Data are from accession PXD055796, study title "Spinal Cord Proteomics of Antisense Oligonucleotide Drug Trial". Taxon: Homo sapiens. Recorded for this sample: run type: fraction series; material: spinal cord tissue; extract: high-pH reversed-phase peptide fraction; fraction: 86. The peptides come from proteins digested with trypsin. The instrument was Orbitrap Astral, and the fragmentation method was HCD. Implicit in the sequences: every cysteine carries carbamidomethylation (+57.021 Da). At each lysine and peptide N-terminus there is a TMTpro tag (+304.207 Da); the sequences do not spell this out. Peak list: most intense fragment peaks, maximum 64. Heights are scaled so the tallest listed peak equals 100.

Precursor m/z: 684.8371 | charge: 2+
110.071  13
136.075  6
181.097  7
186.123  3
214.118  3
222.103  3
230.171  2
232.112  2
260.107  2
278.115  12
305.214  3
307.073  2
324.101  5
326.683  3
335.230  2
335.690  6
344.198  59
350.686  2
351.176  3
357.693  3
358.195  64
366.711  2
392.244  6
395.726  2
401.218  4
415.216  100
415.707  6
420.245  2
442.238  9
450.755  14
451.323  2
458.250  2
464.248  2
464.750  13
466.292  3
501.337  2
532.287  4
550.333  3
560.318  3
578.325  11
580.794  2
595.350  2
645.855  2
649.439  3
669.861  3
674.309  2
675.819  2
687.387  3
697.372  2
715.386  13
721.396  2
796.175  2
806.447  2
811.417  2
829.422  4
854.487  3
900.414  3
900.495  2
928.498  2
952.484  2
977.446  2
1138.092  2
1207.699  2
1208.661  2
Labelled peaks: 278.115 (y2 +CV); 977.446 (y7); 392.244 (b1 +S); 578.325 (b2 +W); 715.386 (b3 +H); 829.422 (b4 +N); 415.216 (b4^2); 928.498 (b5 +V); 464.750 (b5^2); 260.107 (y2-18); 560.318 (b2-18); 697.372 (b3-18); 811.417 (b4-18); 550.333 (a2); 687.387 (a3); 900.495 (a5); 186.123 (internal NV-28); 214.118 (internal NV); 324.101 (internal YC); 351.176 (internal HNV); 110.071 (imm H); 136.075 (imm Y); 305.214 (whole tag)
ID: SWHNVYCV
Confidence in the match: very high
PTMs: only the fixed ones; Calculated mass: 1367.6617 Da; Explained intensity: 47%; Backbone bonds with an ion: 6 of 7; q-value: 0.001; Protein's organism: Homo sapiens; Precursor neutral mass: 1367.660 Da; Specificity: one end was not made by the enzyme; Order taken from the database: C7-V8